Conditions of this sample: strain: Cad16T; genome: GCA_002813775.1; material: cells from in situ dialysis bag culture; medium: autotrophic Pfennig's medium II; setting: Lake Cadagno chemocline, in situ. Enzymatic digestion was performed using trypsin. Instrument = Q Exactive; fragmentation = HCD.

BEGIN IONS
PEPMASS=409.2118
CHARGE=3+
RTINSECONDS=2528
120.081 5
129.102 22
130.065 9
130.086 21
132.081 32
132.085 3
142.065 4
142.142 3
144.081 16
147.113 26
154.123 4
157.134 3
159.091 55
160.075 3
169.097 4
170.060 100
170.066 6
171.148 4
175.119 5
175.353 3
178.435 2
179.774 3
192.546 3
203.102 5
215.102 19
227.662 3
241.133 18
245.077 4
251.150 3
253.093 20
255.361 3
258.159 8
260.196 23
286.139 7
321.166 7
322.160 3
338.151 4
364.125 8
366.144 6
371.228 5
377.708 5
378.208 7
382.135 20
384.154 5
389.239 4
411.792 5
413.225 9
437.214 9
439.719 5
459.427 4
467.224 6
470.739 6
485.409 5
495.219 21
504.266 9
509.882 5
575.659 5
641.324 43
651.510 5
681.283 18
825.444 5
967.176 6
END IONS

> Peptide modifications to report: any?
No, there is none to report.

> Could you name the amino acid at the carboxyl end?
Lysine, symbol K.

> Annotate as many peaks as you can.
* 129.102 = y1-H2O
* 130.086 = y1-NH3
* 147.113 = y1
* 159.091 = imm(W)
* 258.159 = a2
* 260.196 = y2
* 286.139 = internal VDA
* 321.166 = y5^2
* 364.125 = internal HDE-H2O
* 371.228 = y3-H2O
* 377.708 = y6^2
* 382.135 = internal HDE
* 389.239 = y3
* 413.225 = y7^2
* 437.214 = internal DAIH
* 470.739 = y8^2
* 495.219 = internal IHDE
* 504.266 = y4
* 641.324 = y5
* 825.444 = y7

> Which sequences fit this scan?
WVDAIHDEIK (confidence 99%)

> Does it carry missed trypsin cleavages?
Zero missed sites.

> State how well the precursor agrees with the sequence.
Computed m/z 409.2119, giving -0.3 ppm error.

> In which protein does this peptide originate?
Pyruvate, phosphate dikinase (THSYN_04510, A0A2K8U4G1), residues 768 to 777.